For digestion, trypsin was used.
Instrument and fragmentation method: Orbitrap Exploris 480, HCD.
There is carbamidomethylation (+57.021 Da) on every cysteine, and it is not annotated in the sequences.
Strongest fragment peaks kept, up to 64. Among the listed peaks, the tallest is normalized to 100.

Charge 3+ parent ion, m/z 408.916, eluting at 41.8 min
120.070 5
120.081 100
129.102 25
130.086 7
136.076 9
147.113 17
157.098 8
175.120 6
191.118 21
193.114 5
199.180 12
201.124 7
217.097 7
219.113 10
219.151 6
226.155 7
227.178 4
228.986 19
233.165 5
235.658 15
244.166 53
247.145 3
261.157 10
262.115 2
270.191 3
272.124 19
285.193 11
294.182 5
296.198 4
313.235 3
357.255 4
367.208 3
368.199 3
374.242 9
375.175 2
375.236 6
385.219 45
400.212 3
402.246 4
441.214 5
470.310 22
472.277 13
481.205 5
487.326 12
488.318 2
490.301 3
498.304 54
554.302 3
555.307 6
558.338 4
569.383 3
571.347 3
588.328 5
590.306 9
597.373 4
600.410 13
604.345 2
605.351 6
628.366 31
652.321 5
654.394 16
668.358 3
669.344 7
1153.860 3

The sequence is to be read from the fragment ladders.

Precursor neutral mass is 1223.726 Da (m/z 408.916, charge state 3+).

y ions, from the C-terminus, starting at water plus a proton (19.018):
y1 147.113: +128.095 = K
y2 244.166: +97.053 = P
y4 472.277: +228.111 = possibly D + L/I, or E + V, or M + P (order not shown)
y5 571.347: +99.070 = V
y6 628.366: +57.019 = G
Spacing between the final y ion and MH+: 596.37 = residues left unassigned

b ions: N-terminus first, starting mass one proton (1.007):
b2 270.191: +269.184 = possibly L/I + R (order not shown)
b3 385.219: +115.028 = D
b4 498.304: +113.085 = L/I
b5 597.373: +99.069 = V
b6 654.394: +57.021 = G

Sequence with mass gaps: [gap 269.184]DLVGV[gap 228.111]PK. Each L may be isoleucine.

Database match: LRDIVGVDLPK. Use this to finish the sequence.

269.184: LR, 269.185 by calculation
228.111: DL, 228.111 by calculation
Whole peptide: calculated 1223.724 Da, measured 1223.726.

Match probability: 99%
Explained peaks:
498.30: b4+
244.17: y2+
385.22: b3+
628.37: y6+
129.10: y1-H2O+
470.31: a4+
272.12: int GVD
147.11: y1+
654.39: b6+
472.28: y4+
226.16: y2-H2O+
130.09: y1-NH3+
193.11: b3++
597.37: b5+
270.19: b2+
571.35: y5+
367.21: b3-H2O+